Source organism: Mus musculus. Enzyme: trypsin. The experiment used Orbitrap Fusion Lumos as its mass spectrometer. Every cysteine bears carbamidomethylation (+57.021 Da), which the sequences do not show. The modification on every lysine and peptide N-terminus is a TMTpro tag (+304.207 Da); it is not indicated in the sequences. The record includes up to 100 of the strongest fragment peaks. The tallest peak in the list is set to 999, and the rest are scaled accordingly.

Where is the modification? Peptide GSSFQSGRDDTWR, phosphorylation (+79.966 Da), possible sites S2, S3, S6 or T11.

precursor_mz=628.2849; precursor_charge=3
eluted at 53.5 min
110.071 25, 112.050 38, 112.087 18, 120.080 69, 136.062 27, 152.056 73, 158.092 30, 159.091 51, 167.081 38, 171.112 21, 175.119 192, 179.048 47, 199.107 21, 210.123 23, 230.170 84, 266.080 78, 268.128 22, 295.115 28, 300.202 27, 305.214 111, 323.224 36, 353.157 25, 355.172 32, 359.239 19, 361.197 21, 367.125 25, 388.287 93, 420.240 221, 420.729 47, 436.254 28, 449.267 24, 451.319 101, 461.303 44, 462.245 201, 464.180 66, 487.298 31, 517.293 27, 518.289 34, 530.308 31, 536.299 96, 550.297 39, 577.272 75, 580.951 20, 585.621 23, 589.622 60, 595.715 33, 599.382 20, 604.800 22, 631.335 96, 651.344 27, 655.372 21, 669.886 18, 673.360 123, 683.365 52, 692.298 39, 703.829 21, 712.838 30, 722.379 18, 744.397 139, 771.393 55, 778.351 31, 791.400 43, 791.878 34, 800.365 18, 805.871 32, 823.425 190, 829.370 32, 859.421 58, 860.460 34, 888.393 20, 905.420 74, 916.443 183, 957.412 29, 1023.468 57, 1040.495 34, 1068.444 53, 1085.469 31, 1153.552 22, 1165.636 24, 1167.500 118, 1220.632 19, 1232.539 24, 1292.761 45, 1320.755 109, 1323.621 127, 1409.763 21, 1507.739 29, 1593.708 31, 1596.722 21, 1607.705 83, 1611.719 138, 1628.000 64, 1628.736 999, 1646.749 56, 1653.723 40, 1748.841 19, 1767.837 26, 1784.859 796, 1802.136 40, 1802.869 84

Ion(s) b3 at 536.299 and b4 at 683.365: match for S6, no match for S3. The modification must be on S6, not on S2, to fit b2 at 449.267, b3 at 536.299 and b4 at 683.365. The observation of y3 at 462.245, y4 at 577.272 and y7 at 905.420 is consistent with S6 and inconsistent with T11. It is on S6, making the peptide GSSFQS[+79.9663]GRDDTWR.

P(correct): 99%
Assigned peaks:
112.087  imm(R-NH3)
120.080  imm(F)
158.092  y1-NH3
159.091  imm(W)
175.119  y1
305.214  whole tag
361.197  y2
449.267  b2
462.245  y3
518.289  b3-H2O
536.299  b3
577.272  y4
604.800  b9-H3PO4²⁺
655.372  a4
683.365  b4
692.298  y5
712.838  b11-H3PO4²⁺
805.871  b12-H3PO4²⁺
888.393  y7-NH3
905.420  y7
1323.621  b10-H3PO4